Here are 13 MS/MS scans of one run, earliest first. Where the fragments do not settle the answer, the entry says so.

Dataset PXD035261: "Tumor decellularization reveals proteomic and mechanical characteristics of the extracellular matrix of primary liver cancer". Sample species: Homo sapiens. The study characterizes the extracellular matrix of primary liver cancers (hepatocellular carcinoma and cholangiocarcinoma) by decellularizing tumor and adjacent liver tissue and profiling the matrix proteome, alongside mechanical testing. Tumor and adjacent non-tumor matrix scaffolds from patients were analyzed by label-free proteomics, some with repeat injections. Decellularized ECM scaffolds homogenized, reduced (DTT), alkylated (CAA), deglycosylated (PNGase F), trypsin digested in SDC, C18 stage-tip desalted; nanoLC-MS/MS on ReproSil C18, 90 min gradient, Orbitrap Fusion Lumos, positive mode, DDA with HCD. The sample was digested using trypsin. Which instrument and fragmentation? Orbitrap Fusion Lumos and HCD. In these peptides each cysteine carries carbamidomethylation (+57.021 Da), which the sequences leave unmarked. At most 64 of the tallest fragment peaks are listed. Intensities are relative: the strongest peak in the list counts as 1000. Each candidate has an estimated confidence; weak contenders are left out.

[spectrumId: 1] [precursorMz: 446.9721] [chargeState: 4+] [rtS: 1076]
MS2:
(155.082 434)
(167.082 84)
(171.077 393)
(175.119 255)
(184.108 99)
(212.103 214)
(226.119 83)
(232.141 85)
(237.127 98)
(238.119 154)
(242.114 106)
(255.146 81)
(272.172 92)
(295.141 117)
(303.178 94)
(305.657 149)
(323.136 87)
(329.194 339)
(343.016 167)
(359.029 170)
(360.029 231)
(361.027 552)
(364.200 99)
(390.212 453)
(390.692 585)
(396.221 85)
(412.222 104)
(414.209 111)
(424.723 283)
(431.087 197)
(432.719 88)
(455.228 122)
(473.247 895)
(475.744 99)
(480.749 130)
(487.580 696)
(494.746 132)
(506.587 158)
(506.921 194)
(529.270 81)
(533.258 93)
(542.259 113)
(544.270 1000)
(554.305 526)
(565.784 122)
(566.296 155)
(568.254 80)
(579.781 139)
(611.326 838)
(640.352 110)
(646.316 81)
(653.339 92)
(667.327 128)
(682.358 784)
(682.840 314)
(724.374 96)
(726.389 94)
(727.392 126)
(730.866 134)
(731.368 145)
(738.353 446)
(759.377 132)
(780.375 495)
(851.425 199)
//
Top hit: GPP(+15.99)GPP(+15.99)GKDGLP(+15.99)GHP(+15.99)GQR
Probability correct: 65%
Not ruled out: something unlisted, 35%
Labelled peaks:
mz,ion
175.119,y1
303.178,y2
473.247,y4
237.127,y4++
305.657,y5++
667.327,y6
780.375,y7
390.692,y7++
475.744,y9++
533.258,y10++
455.228,y13+++
730.866,y14++
487.580,y14+++
759.377,y15++
506.587,y15+++
544.270,y16+++
432.719,y17++++
155.082,b2
579.781,b13-NH3++
566.296,P(+15.99)GPP(+15.99)GK internal
506.921,y15+++ iso1
731.368,y14++ iso1

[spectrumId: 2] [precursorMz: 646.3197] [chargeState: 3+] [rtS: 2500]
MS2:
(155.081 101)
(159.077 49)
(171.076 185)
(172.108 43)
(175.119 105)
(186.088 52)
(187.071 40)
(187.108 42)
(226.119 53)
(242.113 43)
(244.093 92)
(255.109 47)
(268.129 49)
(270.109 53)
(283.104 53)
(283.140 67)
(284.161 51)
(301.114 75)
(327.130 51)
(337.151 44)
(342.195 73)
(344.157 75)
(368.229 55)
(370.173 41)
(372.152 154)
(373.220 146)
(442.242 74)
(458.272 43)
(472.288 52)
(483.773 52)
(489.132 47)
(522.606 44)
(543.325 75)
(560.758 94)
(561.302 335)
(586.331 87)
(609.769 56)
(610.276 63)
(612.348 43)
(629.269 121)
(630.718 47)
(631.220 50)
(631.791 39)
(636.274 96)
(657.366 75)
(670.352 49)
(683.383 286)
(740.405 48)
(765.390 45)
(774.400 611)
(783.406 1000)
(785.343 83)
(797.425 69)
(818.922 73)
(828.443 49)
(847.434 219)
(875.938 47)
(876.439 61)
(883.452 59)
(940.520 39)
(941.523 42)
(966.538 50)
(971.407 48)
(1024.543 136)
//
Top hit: GDAGAP(+15.99)GERGP(+15.99)P(+15.99)GLAGAP(+15.99)GLR
Probability correct: 35%
Not ruled out: something unlisted, 65%
Labelled peaks:
mz,ion
175.119,y1
458.272,y4
586.331,y6
657.366,y7
940.520,y10
783.406,y16++
818.922,y17++
847.434,y18++
244.093,b3
301.114,b4
372.152,b5
774.400,y16-H2O++
283.104,b4-H2O
631.791,b14-H2O++
344.157,a5
159.077,DA-CO internal
171.076,P(+15.99)G internal
187.071,DA internal
242.113,GAP(+15.99) internal
284.161,P(+15.99)GL internal
941.523,y10 iso1

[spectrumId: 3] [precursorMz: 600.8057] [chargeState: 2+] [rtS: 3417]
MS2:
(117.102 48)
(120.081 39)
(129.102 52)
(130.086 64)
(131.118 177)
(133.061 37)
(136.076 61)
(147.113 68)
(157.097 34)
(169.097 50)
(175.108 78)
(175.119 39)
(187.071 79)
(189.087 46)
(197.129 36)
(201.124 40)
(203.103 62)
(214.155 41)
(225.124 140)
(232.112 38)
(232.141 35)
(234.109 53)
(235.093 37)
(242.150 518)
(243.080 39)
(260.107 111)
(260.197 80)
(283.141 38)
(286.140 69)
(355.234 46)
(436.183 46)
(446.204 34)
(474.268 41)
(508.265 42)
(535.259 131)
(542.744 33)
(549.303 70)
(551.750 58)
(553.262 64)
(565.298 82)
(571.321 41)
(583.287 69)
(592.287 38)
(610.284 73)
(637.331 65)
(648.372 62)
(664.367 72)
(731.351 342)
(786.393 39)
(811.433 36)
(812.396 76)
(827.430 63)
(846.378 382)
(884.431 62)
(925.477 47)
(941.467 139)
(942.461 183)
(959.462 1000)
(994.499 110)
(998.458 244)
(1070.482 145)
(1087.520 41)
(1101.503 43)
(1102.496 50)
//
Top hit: LQLDCRPLEG
Probability correct: 99%
Labelled peaks:
mz,ion
571.321,y5
731.351,y6
846.378,y7
959.462,y8
1087.520,y9
242.150,b2
355.234,b3
786.393,b6
187.071,y2-H2O
535.259,y9-H2O++
225.124,b2-NH3
214.155,a2
592.287,prec-NH3++

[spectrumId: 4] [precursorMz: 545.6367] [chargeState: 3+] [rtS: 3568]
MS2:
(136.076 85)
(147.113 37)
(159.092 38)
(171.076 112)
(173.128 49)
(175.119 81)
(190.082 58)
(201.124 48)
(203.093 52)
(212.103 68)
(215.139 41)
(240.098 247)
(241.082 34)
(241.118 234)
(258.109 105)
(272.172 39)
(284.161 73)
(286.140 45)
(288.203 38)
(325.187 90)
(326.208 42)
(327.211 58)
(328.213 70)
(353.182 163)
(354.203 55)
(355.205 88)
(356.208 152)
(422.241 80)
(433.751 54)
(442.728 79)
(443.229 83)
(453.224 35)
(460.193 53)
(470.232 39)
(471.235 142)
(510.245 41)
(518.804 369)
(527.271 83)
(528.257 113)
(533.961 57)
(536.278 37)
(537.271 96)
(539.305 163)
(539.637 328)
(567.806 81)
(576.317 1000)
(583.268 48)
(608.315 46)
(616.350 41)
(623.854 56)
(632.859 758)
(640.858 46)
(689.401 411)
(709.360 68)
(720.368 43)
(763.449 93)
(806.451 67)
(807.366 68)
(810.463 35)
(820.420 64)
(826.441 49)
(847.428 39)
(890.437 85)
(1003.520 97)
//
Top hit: Q(+0.98)QILDGLHLTSRPR
Probability correct: 90%
Not ruled out: QQ(+0.98)ILDGLHLTSRPR, 10%
Too few site-determining ions to place the modification firmly.
Labelled peaks for the leading candidate:
mz,ion
175.119,y1
272.172,y2
616.350,y5
433.751,y7++
518.804,y9++
576.317,y10++
632.859,y11++
422.241,y11+++
689.401,y12++
258.109,b2
567.806,y10-NH3++
623.854,y11-H2O++
240.098,b2-H2O
241.082,b2-NH3
353.182,b3-H2O
539.637,prec-H2O+++
215.139,LT internal
286.140,LDG internal

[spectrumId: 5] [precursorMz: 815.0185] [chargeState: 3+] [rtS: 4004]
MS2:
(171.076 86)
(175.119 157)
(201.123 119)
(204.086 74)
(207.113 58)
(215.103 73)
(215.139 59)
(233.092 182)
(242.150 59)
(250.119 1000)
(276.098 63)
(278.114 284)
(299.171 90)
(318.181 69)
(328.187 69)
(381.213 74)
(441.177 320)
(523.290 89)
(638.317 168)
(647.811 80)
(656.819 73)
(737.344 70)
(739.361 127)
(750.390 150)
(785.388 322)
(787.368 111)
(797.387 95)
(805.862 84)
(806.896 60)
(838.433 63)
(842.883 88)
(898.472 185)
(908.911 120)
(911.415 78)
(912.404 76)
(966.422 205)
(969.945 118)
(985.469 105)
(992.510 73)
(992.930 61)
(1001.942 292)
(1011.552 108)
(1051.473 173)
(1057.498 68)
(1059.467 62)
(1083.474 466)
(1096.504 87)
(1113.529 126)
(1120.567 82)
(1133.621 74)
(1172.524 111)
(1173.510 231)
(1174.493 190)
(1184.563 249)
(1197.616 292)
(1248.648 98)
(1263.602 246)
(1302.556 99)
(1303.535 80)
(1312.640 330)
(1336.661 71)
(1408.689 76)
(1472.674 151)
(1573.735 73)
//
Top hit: NYYADN(+0.98)QTCDGELLFN(+0.98)M(+15.99)TKK
Probability correct: 55%
Not ruled out: NYYADNQ(+0.98)TCDGELLFN(+0.98)M(+15.99)TKK, 40%
Too few site-determining ions to place the modification firmly.
Labelled peaks for the leading candidate:
mz,ion
523.290,y4
638.317,y5
785.388,y6
898.472,y7
1011.552,y8
1197.616,y10
1312.640,y11
656.819,y11++
1472.674,y12
1573.735,y13
787.368,y13++
908.911,y15++
966.422,y16++
1001.942,y17++
1083.474,y18++
278.114,b2
441.177,b3
1133.621,y10-CH4SO
1248.648,y11-CH4SO
842.883,y14-NH3++
969.945,y17-CH4SO++
992.930,y17-H2O++
1051.473,y18-CH4SO++
250.119,a2

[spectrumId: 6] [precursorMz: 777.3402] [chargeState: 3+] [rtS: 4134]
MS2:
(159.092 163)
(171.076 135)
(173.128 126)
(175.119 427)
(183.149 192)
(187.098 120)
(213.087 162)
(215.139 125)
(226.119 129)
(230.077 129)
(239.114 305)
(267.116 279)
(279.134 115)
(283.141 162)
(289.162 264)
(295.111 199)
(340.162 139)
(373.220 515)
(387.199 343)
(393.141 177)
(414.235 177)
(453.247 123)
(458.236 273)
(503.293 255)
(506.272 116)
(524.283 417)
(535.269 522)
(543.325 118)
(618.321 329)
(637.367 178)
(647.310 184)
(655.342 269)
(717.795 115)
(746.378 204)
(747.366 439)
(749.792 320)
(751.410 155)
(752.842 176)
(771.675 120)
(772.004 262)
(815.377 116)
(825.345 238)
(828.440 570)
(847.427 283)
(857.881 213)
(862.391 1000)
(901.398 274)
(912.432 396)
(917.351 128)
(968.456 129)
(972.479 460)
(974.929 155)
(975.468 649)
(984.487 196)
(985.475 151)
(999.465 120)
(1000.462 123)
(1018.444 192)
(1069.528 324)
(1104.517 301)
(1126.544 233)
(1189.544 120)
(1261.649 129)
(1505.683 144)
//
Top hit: NDYATM(+15.99)LPDSTEIDQ(+0.98)DTINR with an M+1 precursor
Probability correct: 90%
Labelled peaks:
mz,ion
175.119,y1
289.162,y2
503.293,y4
618.321,y5
747.366,y6
862.391,y7
975.468,y8
1104.517,y9
752.842,y13++
230.077,b2
393.141,b3
825.345,b7

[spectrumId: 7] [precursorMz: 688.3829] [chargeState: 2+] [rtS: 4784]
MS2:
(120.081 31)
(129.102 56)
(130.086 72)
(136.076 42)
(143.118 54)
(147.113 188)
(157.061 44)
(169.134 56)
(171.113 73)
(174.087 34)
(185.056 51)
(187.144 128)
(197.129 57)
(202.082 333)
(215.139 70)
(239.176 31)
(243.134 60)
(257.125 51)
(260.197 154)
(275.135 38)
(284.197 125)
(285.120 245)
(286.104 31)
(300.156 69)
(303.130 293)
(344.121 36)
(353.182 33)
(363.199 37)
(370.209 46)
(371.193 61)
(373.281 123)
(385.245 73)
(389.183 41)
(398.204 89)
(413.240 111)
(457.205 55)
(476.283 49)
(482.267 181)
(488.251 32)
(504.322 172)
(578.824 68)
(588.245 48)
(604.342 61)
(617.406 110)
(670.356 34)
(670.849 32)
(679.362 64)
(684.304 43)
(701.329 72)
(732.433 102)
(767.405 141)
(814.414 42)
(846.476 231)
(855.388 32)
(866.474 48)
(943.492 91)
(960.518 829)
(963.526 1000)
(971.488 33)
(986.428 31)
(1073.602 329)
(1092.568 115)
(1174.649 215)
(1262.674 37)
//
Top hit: LGLEPVYQLTSR
Probability correct: 99%
Labelled peaks:
mz,ion
363.199,y3
476.283,y4
604.342,y5
767.405,y6
866.474,y7
963.526,y8
482.267,y8++
1092.568,y9
1262.674,y11
171.113,b2
284.197,b3
413.240,b4
143.118,a2
385.245,a4
300.156,GLE internal
488.251,PVYQ internal
136.076,Y immonium

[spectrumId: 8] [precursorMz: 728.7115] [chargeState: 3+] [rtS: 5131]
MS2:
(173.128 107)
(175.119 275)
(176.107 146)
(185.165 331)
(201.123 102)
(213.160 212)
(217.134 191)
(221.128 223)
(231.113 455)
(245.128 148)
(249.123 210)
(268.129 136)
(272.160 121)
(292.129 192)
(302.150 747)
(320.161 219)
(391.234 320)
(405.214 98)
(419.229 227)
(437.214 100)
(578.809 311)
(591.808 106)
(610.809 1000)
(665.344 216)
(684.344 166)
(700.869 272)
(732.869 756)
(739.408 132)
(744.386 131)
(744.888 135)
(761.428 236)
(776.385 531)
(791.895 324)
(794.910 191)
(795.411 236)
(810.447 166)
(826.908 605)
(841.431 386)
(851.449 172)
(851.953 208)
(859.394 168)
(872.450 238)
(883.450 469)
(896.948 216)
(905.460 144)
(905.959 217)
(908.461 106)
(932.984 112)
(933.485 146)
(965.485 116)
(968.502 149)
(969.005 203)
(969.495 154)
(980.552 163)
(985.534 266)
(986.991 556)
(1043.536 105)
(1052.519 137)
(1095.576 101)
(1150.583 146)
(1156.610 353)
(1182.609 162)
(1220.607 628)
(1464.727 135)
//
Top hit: FTAVLTSPFPASGM(+15.99)PVKFDR
Probability correct: 98%
Labelled peaks:
mz,ion
175.119,y1
437.214,y3
761.428,y6
908.461,y7
965.485,y8
1052.519,y9
1220.607,y11
610.809,y11++
684.344,y12++
1464.727,y13
732.869,y13++
776.385,y14++
826.908,y15++
883.450,y16++
932.984,y17++
968.502,y18++
249.123,b2
320.161,b3
419.229,b4
1156.610,y11-CH4SO
578.809,y11-CH4SO++
700.869,y13-CH4SO++
744.386,y14-CH4SO++
794.910,y15-CH4SO++
851.449,y16-CH4SO++
231.113,b2-H2O
302.150,b3-H2O
221.128,a2
391.234,a4
185.165,VL-CO internal
213.160,VL internal
217.134,PF-CO internal
245.128,PF internal
272.160,TAV internal
744.888,y14-CH4SO++ iso1
795.411,y15-CH4SO++ iso1
851.953,y16-CH4SO++ iso1
933.485,y17++ iso1
969.005,y18++ iso1

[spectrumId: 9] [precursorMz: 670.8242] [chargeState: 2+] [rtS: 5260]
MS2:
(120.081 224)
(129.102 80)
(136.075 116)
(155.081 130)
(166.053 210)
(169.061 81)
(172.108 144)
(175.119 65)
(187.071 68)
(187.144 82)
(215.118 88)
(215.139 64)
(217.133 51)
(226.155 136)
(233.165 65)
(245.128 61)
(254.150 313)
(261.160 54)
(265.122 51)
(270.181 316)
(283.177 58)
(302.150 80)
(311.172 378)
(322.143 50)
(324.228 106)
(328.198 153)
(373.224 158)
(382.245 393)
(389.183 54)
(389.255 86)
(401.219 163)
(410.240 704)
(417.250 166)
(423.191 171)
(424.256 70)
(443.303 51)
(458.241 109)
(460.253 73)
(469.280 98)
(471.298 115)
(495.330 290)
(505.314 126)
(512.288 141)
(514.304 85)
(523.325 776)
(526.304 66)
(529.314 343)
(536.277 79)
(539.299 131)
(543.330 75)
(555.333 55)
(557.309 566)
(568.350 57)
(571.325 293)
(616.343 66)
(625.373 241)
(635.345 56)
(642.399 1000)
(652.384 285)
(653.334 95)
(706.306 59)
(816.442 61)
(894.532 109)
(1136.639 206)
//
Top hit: SEDAGFVVITGVM(+15.99)
Probability correct: 85%
Not ruled out: something unlisted, 15%
Labelled peaks:
mz,ion
166.053,y1
265.122,y2
322.143,y3
423.191,y4
536.277,y5
635.345,y6
706.306,b7
120.081,F immonium

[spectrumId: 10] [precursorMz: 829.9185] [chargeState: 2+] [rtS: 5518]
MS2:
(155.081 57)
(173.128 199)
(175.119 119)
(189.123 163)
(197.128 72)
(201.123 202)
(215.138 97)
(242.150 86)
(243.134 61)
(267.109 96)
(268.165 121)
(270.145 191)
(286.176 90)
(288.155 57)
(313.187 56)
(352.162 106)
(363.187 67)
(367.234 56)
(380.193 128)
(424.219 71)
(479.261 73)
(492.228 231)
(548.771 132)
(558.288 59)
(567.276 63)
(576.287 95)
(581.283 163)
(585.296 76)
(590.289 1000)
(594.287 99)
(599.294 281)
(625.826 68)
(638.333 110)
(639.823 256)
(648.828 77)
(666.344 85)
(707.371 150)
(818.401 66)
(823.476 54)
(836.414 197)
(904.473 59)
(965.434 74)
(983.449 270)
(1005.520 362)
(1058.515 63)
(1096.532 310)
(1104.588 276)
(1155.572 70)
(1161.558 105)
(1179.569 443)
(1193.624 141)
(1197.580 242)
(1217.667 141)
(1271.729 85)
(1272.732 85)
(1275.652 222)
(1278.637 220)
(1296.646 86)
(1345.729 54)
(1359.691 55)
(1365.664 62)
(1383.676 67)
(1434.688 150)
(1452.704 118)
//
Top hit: EHIVDLEM(+15.99)LTVSSIG
Probability correct: 99%
Labelled peaks:
mz,ion
189.123,y2
363.187,y4
267.109,b2
380.193,b3
479.261,b4
594.287,b5
707.371,b6
836.414,b7
983.449,b8
492.228,b8++
1096.532,b9
548.771,b9++
1197.580,b10
599.294,b10++
1296.646,b11
648.828,b11++
1383.676,b12
818.401,b7-H2O
965.434,b8-H2O
1179.569,b10-H2O
590.289,b10-H2O++
1278.637,b11-H2O
639.823,b11-H2O++
1365.664,b12-H2O
1452.704,b13-H2O
173.128,TV-CO internal
197.128,LT-H2O internal
201.123,TV internal
215.138,LT internal
243.134,LE internal
270.145,TVS-H2O internal
288.155,TVS internal

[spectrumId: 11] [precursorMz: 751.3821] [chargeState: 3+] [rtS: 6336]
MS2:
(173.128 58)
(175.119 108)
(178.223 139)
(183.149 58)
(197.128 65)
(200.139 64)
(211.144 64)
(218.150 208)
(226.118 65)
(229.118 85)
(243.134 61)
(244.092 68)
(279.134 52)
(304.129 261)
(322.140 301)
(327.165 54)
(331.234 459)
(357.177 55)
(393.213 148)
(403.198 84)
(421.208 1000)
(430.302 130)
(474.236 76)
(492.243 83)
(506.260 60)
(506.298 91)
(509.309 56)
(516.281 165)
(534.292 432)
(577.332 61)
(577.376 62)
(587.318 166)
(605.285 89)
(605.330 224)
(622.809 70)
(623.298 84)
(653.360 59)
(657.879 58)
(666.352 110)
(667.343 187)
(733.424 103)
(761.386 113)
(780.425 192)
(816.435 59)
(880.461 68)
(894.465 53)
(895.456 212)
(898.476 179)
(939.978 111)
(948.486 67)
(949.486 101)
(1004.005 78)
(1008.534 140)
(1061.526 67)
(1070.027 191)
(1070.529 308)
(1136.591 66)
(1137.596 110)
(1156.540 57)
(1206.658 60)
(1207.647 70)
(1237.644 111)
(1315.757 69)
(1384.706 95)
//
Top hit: LN(+0.98)QQFVHFTQLDLSYLQ(+0.98)R
Probability correct: 95%
Labelled peaks:
mz,ion
175.119,y1
667.343,y5
780.425,y6
895.456,y7
1008.534,y8
1136.591,y9
1237.644,y10
1384.706,y11
761.386,y12++
948.486,y15++
1070.027,y17++
229.118,b2
357.177,b3
622.809,b10++
939.978,y15-NH3++
1004.005,y16-NH3++
1061.526,y17-NH3++
1070.529,y17++ iso1

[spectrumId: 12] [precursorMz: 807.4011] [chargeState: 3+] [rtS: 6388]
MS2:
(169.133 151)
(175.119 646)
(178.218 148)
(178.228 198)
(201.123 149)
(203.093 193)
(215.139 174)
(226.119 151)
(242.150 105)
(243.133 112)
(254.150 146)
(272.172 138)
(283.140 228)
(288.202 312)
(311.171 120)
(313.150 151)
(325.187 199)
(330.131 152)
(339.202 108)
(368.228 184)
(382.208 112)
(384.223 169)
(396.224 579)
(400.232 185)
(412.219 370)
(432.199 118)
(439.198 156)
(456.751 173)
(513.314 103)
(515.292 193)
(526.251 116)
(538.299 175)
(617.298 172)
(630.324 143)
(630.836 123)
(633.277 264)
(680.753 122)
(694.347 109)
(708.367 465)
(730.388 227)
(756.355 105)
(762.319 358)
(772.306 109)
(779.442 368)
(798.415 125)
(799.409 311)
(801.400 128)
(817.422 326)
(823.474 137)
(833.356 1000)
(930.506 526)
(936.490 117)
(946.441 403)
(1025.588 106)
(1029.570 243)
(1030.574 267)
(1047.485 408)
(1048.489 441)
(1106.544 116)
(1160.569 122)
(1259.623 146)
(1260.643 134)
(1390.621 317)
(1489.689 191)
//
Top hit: M(+15.99)RDVVLSIVN(+0.98)DLTIAESNCPR with an M+1 precursor
Probability correct: 90%
Labelled peaks:
mz,ion
175.119,y1
272.172,y2
432.199,y3
633.277,y5
762.319,y6
833.356,y7
946.441,y8
1047.485,y9
1160.569,y10
1390.621,y12
1489.689,y13
730.388,b6
817.422,b7
930.506,b8
1029.570,b9
515.292,b9++
1259.623,b11
630.324,b11++
799.409,b7-H2O
456.751,b8-H2O++
801.400,prec-NH3+++
201.123,LS internal
215.139,LT internal
330.131,VN(+0.98)D internal
1030.574,b9 iso1
1048.489,y9 iso1

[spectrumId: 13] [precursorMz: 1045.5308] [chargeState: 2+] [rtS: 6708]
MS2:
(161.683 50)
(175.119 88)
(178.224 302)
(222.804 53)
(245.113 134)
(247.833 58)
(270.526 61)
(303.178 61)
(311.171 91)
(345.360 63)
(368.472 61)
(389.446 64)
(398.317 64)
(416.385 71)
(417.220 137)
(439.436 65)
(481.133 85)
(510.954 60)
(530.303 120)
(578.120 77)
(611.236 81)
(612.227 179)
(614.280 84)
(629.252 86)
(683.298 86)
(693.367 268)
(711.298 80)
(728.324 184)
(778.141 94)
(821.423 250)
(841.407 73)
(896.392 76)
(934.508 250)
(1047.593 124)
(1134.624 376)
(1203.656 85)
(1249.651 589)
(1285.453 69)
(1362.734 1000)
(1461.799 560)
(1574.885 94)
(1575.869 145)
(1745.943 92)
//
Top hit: NN(+0.98)DGNLVIDSLLQYINQR
Probability correct: 60%
Not ruled out: N(+0.98)NDGNLVIDSLLQYINQR, 35%
Too few site-determining ions to place the modification firmly.
Labelled peaks for the leading candidate:
mz,ion
175.119,y1
303.178,y2
417.220,y3
530.303,y4
693.367,y5
821.423,y6
934.508,y7
1047.593,y8
1134.624,y9
1249.651,y10
1362.734,y11
1461.799,y12
1574.885,y13
1745.943,y15
629.252,b6
728.324,b7
841.407,b8
611.236,b6-H2O
612.227,b6-NH3
711.298,b7-NH3